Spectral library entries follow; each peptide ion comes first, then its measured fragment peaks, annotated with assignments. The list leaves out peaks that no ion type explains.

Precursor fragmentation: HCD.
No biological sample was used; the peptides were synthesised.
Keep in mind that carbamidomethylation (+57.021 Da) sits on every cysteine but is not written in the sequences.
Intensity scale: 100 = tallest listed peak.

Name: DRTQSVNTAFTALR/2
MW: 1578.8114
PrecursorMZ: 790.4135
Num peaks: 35
120.081 5 immonium F
158.092 4 y1-NH3
175.119 30 y1
230.114 4 internal-TQ
255.109 16 b2-NH3
271.177 7 y2-NH3
272.136 8 b2
342.214 4 y3-NH3
373.185 3 b3
442.715 3 b8-H2O++
451.723 3 b8++
460.289 4 y4
478.233 4 b9-H2O++
602.291 3 b11-H2O++
607.357 5 y5
611.297 3 b11++
678.397 6 y6
687.346 4 b6
723.899 4 y13-H2O++
724.392 10 y13-NH3++
732.901 100 y13++
779.445 6 y7
781.410 30 p-H2O++
781.905 48 p-NH3++
801.391 4 b7
893.484 14 y8
973.473 9 b9
992.556 7 y9
1079.584 14 y10
1120.542 5 b10
1207.643 5 y11
1292.618 6 b12
1308.688 10 y12
1377.718 6 a13
1405.703 9 b13
Estimated confidence: 0.99

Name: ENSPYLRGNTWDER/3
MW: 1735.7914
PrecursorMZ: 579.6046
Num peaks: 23
136.076 7 immonium Y
159.092 4 immonium W
175.119 6 y1
226.082 19 b2-H2O
244.094 11 b2
304.162 28 y2
313.115 9 b3-H2O
419.189 11 y3
469.566 41 y11+++
498.577 7 y12+++
517.244 17 y8++
565.272 4 y9-NH3++
573.786 27 y9++
605.267 10 y4
646.810 7 y10-NH3++
655.318 34 y10++
694.836 5 y11-H2O++
695.336 10 y11-NH3++
703.845 100 y11++
706.316 5 y5
738.355 5 y12-H2O++
747.360 50 y12++
804.381 7 y13++
Estimated confidence: 0.99

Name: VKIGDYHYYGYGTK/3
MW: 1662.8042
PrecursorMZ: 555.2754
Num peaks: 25
110.072 11 immonium H
129.102 100 y1-H2O
130.087 9 y1-NH3
136.076 21 immonium Y
147.113 15 y1
228.171 11 b2
248.159 5 y2
286.140 6 internal-IGD
301.130 6 internal-YH
305.183 10 y3
341.254 5 b3
468.246 4 y4
494.729 14 y8++
522.253 8 y13+++
525.269 14 y5
576.260 16 y9++
653.277 5 y11-H2O++
662.285 28 y11++
688.330 18 y6
709.821 6 y12-H2O++
718.828 45 y12++
782.875 9 y13++
833.392 4 y7-H2O
851.394 24 y7
988.453 7 y8
Estimated confidence: 0.99

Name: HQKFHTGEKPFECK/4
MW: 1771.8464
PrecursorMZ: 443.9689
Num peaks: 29
110.071 100 immonium H
120.081 9 immonium F
129.102 67 y1-H2O
130.087 11 y1-NH3
133.043 9 immonium C(cam)
147.113 12 y1
159.077 4 internal-TG
217.134 12 internal-PF-CO
239.114 4 internal-HT
245.128 7 internal-PF
249.098 9 b2-NH3
266.124 14 b2
285.135 8 internal-FH
289.132 5 y2-H2O
290.080 5 internal-EC
290.117 5 y2-NH3
307.143 33 y2
339.677 7 b5++
340.657 11 y5++
374.170 8 internal-PFE
418.174 14 y3-H2O
436.185 8 y3
474.230 5 b8-H2O++
483.236 6 b8++
523.276 5 b4-H2O
524.264 5 b4-NH3
541.289 4 b4
583.253 18 y4
680.308 22 y5
Estimated confidence: 0.99

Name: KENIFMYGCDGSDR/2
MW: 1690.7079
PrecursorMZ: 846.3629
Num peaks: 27
175.119 21 y1
240.134 20 b2-H2O
258.142 9 b2
355.159 10 b3-NH3
372.186 9 b3
434.199 41 y4
457.277 21 a4
468.243 12 b4-NH3
485.272 26 b4
549.220 6 y5
615.317 5 b5-NH3
632.334 15 b5
709.261 8 y6
763.386 23 b6
766.280 43 y7
837.350 20 p-H2O++
837.853 49 p-NH3++
926.434 15 b7
929.340 67 y8
1060.381 61 y9
1143.491 5 b9
1207.450 100 y10
1258.535 17 b10
1320.525 15 y11
1434.582 32 y12
1517.599 10 b13
1563.602 18 y13
Estimated confidence: 0.99

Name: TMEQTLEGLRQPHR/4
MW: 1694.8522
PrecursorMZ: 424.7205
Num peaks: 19
110.072 18 immonium H
112.087 9 immonium R-NH3
175.119 86 y1
187.144 20 internal-TL-CO
205.101 55 a2
215.139 21 internal-TL
233.096 28 b2
240.098 22 internal-EQ-H2O
258.109 10 internal-EQ
409.231 43 y3
432.252 86 y7++
487.768 31 y8-H2O++
488.260 22 y8-NH3++
496.773 100 y8++
537.290 14 y4
553.316 36 y9++
603.839 27 y10++
659.351 15 y11-NH3++
676.366 11 y5-NH3
Estimated confidence: 0.99